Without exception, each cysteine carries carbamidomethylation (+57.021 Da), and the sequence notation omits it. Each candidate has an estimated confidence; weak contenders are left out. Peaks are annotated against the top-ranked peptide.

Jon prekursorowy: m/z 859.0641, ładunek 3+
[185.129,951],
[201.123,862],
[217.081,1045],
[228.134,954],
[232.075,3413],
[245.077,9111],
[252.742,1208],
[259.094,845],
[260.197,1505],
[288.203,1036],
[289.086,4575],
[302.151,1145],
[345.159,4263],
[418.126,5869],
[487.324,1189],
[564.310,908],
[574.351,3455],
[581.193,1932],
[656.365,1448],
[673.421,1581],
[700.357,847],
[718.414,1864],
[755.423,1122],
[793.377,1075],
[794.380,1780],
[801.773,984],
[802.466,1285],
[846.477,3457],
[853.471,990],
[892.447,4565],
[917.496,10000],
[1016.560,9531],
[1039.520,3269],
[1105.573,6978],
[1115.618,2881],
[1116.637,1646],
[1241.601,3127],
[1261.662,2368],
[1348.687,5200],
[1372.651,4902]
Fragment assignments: 260.197 = y_2; 487.324 = y_4; 574.351 = y_5; 673.421 = y_6; 802.466 = y_7; 917.496 = y_8; 1016.560 = y_9; 1115.618 = y_10; 289.086 = b_2; 418.126 = b_3; 581.193 = b_4
Peptide matches:
- [+42.0106]-MDEYQSAEETSFVVDEVSNIIK (0.99)
PTMs: acetylation on the N-terminus; Mass error: +0.8 ppm; Matched intensity: 38%; Species: Nematostella vectensis; Observed mass: 2574.170 Da

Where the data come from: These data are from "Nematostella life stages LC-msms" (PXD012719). Sample species: Nematostella vectensis. Proteins were cut into peptides with trypsin. The peptides were measured on Q Exactive. The peak lists were processed by MaxQuant, which moves fragments of known charge to their 1+ m/z.